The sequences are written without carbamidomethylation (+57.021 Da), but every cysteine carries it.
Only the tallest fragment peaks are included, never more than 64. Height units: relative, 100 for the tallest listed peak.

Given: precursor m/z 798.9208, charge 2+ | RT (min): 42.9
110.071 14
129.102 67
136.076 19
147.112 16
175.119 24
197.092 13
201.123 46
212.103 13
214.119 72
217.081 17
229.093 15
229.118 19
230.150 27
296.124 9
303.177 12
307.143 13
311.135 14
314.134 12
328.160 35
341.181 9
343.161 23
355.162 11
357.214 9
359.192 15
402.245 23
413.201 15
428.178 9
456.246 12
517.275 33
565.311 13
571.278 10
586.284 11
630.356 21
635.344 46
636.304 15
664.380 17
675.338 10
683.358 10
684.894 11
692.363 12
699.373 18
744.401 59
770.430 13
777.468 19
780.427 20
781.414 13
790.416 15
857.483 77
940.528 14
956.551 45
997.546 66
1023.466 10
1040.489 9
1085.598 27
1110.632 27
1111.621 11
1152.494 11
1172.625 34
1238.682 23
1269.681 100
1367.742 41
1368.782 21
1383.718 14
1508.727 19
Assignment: VNNPSEVINLDVQR
Chance of being right: 99%
Elemental formula: C67H113N21O24; Theoretical neutral mass: 1595.8267 Da; Mass error: +0.2 ppm; Share of listed intensity explained: 58%; Bond coverage: 12 of 13; Protein's organism: Psylliodes chrysocephalus
Fragment assignments:
110.071 14 ?
129.102 67 ?
136.076 19 ?
147.112 16 ?
175.119 24 y1+
197.092 13 b2-NH3+
201.123 46 EV-CO internal
212.103 13 NP internal
214.119 72 b2+
217.081 17 SE internal
229.093 15 NN internal
229.118 19 EV internal
230.150 27 ?
296.124 9 PSE-H2O internal
303.177 12 y2+
307.143 13 ?
311.135 14 b3-NH3+
314.134 12 PSE internal
328.160 35 b3+
341.181 9 ?
343.161 23 NLD internal
355.162 11 ?
357.214 9 ?
359.192 15 ?
402.245 23 y3+
413.201 15 PSEV internal
428.178 9 NPSE internal
456.246 12 EVIN internal
517.275 33 y4+
565.311 13 ?
571.278 10 ?
586.284 11 ?
630.356 21 y5+
635.344 46 y11++
636.304 15 ?
664.380 17 ?
675.338 10 ?
683.358 10 y12-H2O++
684.894 11 ?
692.363 12 y12++
699.373 18 ?
744.401 59 y6+
770.430 13 ?
777.468 19 ?
780.427 20 ?
781.414 13 ?
790.416 15 precursor-NH3++
857.483 77 y7+
940.528 14 ?
956.551 45 y8+
997.546 66 ?
1023.466 10 ?
1040.489 9 ?
1085.598 27 y9+
1110.632 27 ?
1111.621 11 ?
1152.494 11 ?
1172.625 34 y10+
1238.682 23 ?
1269.681 100 y11+
1367.742 41 ?
1368.782 21 ?
1383.718 14 y12+
1508.727 19 ?

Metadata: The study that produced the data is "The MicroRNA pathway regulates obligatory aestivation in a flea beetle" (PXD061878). The sample was prepared from Psylliodes chrysocephalus. Sample conditions: material: whole body, adult females (pool of 4). Digestion protease: trypsin. Spectra were recorded on Q Exactive using HCD fragmentation.